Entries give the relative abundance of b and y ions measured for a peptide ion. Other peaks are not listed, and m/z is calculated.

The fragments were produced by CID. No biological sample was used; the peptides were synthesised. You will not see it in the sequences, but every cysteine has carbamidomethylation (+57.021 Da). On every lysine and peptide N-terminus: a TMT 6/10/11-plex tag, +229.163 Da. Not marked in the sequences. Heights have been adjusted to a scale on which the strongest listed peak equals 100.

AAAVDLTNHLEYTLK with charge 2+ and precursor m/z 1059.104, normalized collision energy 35
[301.207,3.0] [b_1]
[372.244,18.0] [b_2]
[376.276,21.0] [y_1]
[443.282,29.0] [b_3]
[489.360,14.0] [y_2]
[542.350,24.0] [b_4]
[561.809,2.0] [b_9^2+]
[566.832,1.0] [y_7^2+]
[590.407,19.0] [y_3]
[618.351,5.0] [b_10^2+]
[657.377,100.0] [b_5]
[674.377,2.0] [y_9^2+]
[682.872,8.0] [b_11^2+]
[730.919,3.0] [y_10^2+]
[753.471,41.0] [y_4]
[764.404,5.0] [b_12^2+]
[770.461,27.0] [b_6]
[788.433,3.0] [y_11^2+]
[814.928,5.0] [b_13^2+]
[837.967,2.0] [y_12^2+]
[871.509,22.0] [b_7]
[873.485,7.0] [y_13^2+]
[882.513,35.0] [y_5]
[909.004,12.0] [y_14^2+]
[985.552,25.0] [b_8]
[995.597,32.0] [y_6]
[1122.610,24.0] [b_9]
[1132.656,28.0] [y_7]
[1235.695,19.0] [b_10]
[1246.699,21.0] [y_8]
[1347.747,33.0] [y_9]
[1364.737,25.0] [b_11]
[1460.831,56.0] [y_10]
[1527.800,11.0] [b_12]
[1575.858,24.0] [y_11]
[1628.848,3.0] [b_13]
[1674.926,8.0] [y_12]
[1741.932,6.0] [b_14]
[1745.964,8.0] [y_13]
[1817.001,5.0] [y_14]

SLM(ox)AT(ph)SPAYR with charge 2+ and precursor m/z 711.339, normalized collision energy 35
[317.202,4.0] [b_1]
[338.182,2.0] [y_2]
[409.219,2.0] [y_3]
[430.286,6.0] [b_2]
[506.272,33.0] [y_4]
[577.322,5.0] [b_3]
[593.304,100.0] [y_5]
[648.359,8.0] [b_4]
[774.318,1.0] [y_6]
[829.373,3.0] [b_5]
[845.355,2.0] [y_7]
[916.405,3.0] [b_6]
[992.391,2.0] [y_8]
[1013.458,2.0] [b_7]
[1084.495,2.0] [b_8]
[1105.475,2.0] [y_9]
[1247.558,5.0] [b_9]

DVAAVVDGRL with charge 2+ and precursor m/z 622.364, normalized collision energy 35
[345.197,85.0] [b_1]
[444.266,7.0] [b_2]
[460.251,2.0] [y_4]
[515.303,8.0] [b_3]
[556.817,21.0] [b_9^2+]
[559.320,3.0] [y_5]
[586.340,13.0] [b_4]
[658.388,3.0] [y_6]
[685.408,17.0] [b_5]
[729.425,4.0] [y_7]
[784.477,11.0] [b_6]
[800.462,7.0] [y_8]
[899.504,100.0] [b_7]
[956.525,2.0] [b_8]

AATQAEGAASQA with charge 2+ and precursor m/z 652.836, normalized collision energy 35
[218.114,9.7] [y_2]
[301.207,6.5] [b_1]
[305.146,32.2] [y_3]
[372.244,6.5] [b_2]
[376.183,19.4] [y_4]
[447.220,6.5] [y_5]
[473.292,6.5] [b_3]
[504.241,22.6] [y_6]
[601.351,22.6] [b_4]
[633.284,22.6] [y_7]
[672.388,29.0] [b_5]
[704.321,9.7] [y_8]
[801.430,51.6] [b_6]
[858.452,12.9] [b_7]
[929.489,93.5] [b_8]
[933.427,3.2] [y_10]
[1000.526,100.0] [b_9]
[1087.558,54.8] [b_10]

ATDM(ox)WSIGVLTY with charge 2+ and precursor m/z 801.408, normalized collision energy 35
[283.129,12.8] [y_2]
[396.213,33.3] [y_3]
[517.282,5.1] [b_3]
[552.303,23.1] [y_5]
[664.317,5.1] [b_4]
[665.387,20.5] [y_6]
[752.419,10.3] [y_7]
[850.397,15.4] [b_5]
[937.429,23.1] [b_6]
[938.498,7.7] [y_8]
[1050.513,53.9] [b_7]
[1107.534,10.3] [b_8]
[1206.603,100.0] [b_9]
[1301.608,5.1] [y_11]
[1319.687,23.1] [b_10]

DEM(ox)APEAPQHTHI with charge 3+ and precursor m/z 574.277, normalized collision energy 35
[269.161,2.0] [y_2]
[345.197,5.0] [b_1]
[366.693,26.0] [y_6^2+]
[370.208,5.0] [y_3]
[402.212,30.0] [y_7^2+]
[474.240,6.0] [b_2]
[507.267,9.0] [y_4]
[515.259,73.0] [y_9^2+]
[550.778,5.0] [y_10^2+]
[621.275,22.0] [b_3]
[624.296,1.0] [y_11^2+]
[635.326,2.0] [y_5]
[676.311,8.0] [b_10^2+]
[688.817,1.0] [y_12^2+]
[692.312,100.0] [b_4]
[726.835,6.0] [b_11^2+]
[732.379,60.0] [y_6]
[795.364,9.0] [b_12^2+]
[803.416,15.0] [y_7]
[918.408,20.0] [b_6]
[932.458,5.0] [y_8]
[989.445,16.0] [b_7]
[1029.511,12.0] [y_9]